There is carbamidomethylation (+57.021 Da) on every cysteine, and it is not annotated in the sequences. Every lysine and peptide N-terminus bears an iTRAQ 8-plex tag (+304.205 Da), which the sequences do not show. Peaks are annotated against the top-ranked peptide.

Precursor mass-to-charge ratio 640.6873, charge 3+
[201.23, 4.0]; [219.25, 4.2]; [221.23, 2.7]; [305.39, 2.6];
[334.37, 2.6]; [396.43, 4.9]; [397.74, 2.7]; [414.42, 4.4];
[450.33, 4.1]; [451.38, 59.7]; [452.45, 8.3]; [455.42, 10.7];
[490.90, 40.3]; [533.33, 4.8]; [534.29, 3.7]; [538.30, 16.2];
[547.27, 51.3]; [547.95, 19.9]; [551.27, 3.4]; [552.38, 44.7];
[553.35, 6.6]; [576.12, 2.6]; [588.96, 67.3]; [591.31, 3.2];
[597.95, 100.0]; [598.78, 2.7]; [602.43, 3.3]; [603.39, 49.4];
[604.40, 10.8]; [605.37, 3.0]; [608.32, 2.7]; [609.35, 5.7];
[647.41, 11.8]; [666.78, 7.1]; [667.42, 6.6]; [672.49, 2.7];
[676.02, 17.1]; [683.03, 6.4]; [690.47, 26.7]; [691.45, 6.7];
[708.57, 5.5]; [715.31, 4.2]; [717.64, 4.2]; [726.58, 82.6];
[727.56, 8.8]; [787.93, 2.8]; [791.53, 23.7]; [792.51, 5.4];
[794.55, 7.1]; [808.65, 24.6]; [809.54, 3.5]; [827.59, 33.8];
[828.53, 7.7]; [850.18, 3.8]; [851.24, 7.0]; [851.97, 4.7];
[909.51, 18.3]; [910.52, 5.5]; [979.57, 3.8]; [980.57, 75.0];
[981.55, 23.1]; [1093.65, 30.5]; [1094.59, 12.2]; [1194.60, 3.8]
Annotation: y1 at 451.38 | y2 at 552.38 | y4 at 726.58 | y5 at 827.59 | y5²⁺ at 414.42 | b4 at 647.41 | b5 at 794.55 | b6 at 909.51 | b6²⁺ at 455.42 | b7 at 980.57 | b7²⁺ at 490.90 | b8 at 1093.65 | b8²⁺ at 547.27 | b9 at 1194.60 | b9²⁺ at 597.95 | y4-H2O at 708.57 | b8-H2O²⁺ at 538.30 | b9-H2O²⁺ at 588.96 | b11-H2O²⁺ at 676.02 | a1 at 334.37 | y1 M+1 at 452.45 | y2 M+1 at 553.35 | y4 M+1 at 727.56 | y5 M+1 at 828.53 | b6 M+1 at 910.52 | b7 M+1 at 981.55 | b8 M+1 at 1094.59
Sequences that fit: {"GGDLFDAITSSTK": "probable"}
PTMs: only the fixed ones; Error: -3.2 ppm; Share of listed intensity explained: 73%; Bonds covered: 8 of 12; Precursor neutral mass: 1919.040 Da; Order not shown by the fragments: G1-L4

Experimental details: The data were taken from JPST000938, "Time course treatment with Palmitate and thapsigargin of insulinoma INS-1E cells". Source organism: Rattus rattus. Sample details: material: INS-1E insulinoma cells; strain: INS-1E. The peptides result from digestion with trypsin. Instrument: LTQ Orbitrap Velos, CID. MS2 resolution: low (0.5 m/z tolerance).